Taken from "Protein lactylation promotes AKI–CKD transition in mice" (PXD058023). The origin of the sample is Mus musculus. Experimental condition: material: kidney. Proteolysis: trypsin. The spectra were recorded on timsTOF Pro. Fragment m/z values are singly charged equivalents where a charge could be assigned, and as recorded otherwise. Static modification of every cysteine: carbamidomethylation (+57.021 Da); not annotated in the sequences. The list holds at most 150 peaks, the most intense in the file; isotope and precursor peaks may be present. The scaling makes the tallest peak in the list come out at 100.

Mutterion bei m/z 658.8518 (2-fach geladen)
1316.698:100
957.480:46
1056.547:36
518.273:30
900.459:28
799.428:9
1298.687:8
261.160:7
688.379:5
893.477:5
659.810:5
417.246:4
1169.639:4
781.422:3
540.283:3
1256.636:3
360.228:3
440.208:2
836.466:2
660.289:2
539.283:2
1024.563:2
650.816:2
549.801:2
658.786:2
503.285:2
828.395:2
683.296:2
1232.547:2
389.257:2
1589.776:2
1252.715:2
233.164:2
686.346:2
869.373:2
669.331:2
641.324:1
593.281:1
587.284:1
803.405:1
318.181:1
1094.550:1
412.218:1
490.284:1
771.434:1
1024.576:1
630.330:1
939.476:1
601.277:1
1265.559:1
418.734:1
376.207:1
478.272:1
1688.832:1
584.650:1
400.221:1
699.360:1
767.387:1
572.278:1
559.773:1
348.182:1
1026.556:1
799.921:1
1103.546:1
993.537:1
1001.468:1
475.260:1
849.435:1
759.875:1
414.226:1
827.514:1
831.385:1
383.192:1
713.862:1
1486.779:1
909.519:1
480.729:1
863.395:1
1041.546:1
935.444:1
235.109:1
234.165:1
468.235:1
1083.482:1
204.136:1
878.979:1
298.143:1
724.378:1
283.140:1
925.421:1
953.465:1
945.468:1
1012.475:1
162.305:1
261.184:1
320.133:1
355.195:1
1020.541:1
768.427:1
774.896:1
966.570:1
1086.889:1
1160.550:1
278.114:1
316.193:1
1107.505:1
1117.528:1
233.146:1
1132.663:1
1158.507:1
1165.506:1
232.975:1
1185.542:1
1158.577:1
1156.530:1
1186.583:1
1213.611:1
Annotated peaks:
- 518.273: y4
- 688.379: y6 +GI
- 803.405: y7 +D
- 900.459: y8 +P
- 957.480: y9 +G
- 1056.547: y10 +V
- 1169.639: y11 +L
- 261.160: b2 +FL
- 360.228: b3 +V
- 417.246: b4 +G
- 686.346: b7 +PDG
- 799.428: b8 +I
- 893.477: y9-CH4SO
- 939.476: y9-H2O
- 781.422: b8-H2O
- 233.164: a2
- 389.257: a4
- 771.434: a8
- 1316.698: prec
- 383.192: PDGI internal
Interpretation: FLVGPDGIPVM(ox)R
Match confidence: 0.98
PTMs: oxidation on M11
Share of listed intensity explained: 73%
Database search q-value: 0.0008